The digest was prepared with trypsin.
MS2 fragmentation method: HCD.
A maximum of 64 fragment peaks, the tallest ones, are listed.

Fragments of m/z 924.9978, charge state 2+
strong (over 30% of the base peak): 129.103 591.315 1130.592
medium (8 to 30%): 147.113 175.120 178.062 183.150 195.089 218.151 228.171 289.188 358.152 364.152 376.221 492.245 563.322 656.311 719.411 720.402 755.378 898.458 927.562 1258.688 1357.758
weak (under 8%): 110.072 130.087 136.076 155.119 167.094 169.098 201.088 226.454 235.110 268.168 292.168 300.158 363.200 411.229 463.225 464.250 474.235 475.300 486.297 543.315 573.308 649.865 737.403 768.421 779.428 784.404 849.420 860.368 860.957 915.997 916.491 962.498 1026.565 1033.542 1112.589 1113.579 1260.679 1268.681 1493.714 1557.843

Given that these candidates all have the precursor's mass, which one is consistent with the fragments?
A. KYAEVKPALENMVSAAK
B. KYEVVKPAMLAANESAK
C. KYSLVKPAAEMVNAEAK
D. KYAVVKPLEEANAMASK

A: KYAEVKPALENMVSAAK.

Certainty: 99%
Annotation: y1-18 (129.103), y1-17 (130.087), immonium Y (136.076), y1 (147.113), internal PA (169.098), internal AE (201.088), y2 (218.151), internal VK (228.171), internal YA (235.110), y3 (289.188), b2 (292.168), internal AEV (300.158), b3 (363.200), internal YAE (364.152), y4 (376.221), internal PALE (411.229), a4 (464.250), b4-18 (474.235), b4 (492.245), a5 (563.322), b5-18 (573.308), b5 (591.315), internal PALENM (656.311), b6 (719.411), b13^2 (737.403), y15^2 (779.428), y8 (849.420), y16^2 (860.957), precursor-18^2 (915.997), precursor-17^2 (916.491), y9 (962.498), y10 (1033.542), b10-17 (1112.589), y11-17 (1113.579), y11 (1130.592), y12 (1258.688), y13 (1357.758), y15 (1557.843)